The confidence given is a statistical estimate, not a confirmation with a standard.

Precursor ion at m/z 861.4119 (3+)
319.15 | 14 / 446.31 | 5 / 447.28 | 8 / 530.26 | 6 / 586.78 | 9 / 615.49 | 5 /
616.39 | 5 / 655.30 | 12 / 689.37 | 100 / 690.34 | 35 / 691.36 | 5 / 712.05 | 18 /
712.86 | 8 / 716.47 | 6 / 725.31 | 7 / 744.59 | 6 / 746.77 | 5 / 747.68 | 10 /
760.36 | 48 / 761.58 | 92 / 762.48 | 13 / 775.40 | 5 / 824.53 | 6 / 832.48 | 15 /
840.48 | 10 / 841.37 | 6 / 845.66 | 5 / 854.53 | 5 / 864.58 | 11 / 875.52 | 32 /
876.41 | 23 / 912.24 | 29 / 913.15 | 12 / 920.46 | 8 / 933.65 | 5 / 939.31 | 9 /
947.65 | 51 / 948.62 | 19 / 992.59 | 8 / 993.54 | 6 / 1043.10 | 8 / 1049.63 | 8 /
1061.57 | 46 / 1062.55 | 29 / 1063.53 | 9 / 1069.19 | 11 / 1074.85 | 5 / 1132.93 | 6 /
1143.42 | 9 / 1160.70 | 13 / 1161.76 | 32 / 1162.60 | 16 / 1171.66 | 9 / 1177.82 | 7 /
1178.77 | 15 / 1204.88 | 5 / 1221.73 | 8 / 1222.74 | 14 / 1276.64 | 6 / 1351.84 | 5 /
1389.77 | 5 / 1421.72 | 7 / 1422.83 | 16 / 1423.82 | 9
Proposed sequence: FIGETLQMHHDLVWDAPASDGSR
P(correct): 99%
Modifications: none
Calculated mass: 2581.2020 Da
Share of listed intensity explained: 63%
Bonds covered: 11 of 22
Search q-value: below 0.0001
Residues whose order the peaks leave open: F1-I2, G3-E4, T5-M8, H9-D11, P17-D20, G21-S22
Matched peaks: 319.15 is y3 +GSR, 689.37 is y7, 760.36 is y8 +A, 875.52 is y9 +D, 1061.57 is y10 +W, 1160.70 is y11 +V, 1161.76 is y21^2+, 447.28 is b4, 920.46 is b8, 655.30 is b11^2+ +HHD, 1422.83 is b12 +L, 712.05 is b12^2+, 761.58 is b13^2+ +V, 854.53 is b14^2+ +W, 912.24 is b15^2+ +D, 947.65 is b16^2+ +A, 1204.88 is b22^2+, 530.26 is b5-18, 845.66 is b14-18^2+, 690.34 is y7 iso1, 1062.55 is y10 iso1, 1423.82 is b12 iso1

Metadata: Sample origin: Cutibacterium granulosum DSM 20700. For digestion, trypsin was used. MS/MS on Orbitrap Fusion Lumos, fragmentation by CID. Fragment tolerance: 0.5 m/z.